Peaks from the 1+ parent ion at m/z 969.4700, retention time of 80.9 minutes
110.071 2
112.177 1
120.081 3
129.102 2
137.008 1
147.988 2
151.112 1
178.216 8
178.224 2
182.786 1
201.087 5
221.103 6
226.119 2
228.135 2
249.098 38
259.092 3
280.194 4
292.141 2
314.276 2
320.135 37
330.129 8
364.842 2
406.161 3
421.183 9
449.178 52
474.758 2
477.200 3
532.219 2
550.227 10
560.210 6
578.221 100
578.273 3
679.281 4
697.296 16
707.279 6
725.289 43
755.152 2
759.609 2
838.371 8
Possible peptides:
1. [-17.0265]-QHAEEFLI: 99%
Modified residues: cyclisation to pyroglutamate on the N-terminus | Molecular formula: C45H64N10O14 | Calculated mass: 968.4603 Da | Protein: H/ACA ribonucleoprotein complex subunit DKC1 (DKC1, O60832) | Position in protein: 31-38 | Taxon: Homo sapiens | Observed mass: 968.463 Da
Interpreted peaks:
* 249.098 = b2
* 320.135 = b3
* 449.178 = b4
* 578.221 = b5
* 725.289 = b6
* 838.371 = b7
* 560.210 = b5-H2O
* 707.279 = b6-H2O
* 221.103 = a2
* 292.141 = a3
* 421.183 = a4
* 550.227 = a5
* 697.296 = a6
* 201.087 = internal AE
* 259.092 = internal EE
* 330.129 = internal AEE
* 406.161 = internal EEF
* 477.200 = internal AEEF
* 110.071 = imm H
* 120.081 = imm F

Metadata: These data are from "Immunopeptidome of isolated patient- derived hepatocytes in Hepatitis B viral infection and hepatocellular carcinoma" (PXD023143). The sample under study is from Homo sapiens. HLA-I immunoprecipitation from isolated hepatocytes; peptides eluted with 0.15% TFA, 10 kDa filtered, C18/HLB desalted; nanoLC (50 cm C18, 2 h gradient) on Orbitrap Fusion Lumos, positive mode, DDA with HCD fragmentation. Sample conditions: extract: HLA-I bound peptides (immunoprecipitation). No protease digestion was performed before the peptides were measured. Which instrument and fragmentation? Orbitrap Fusion Lumos and HCD.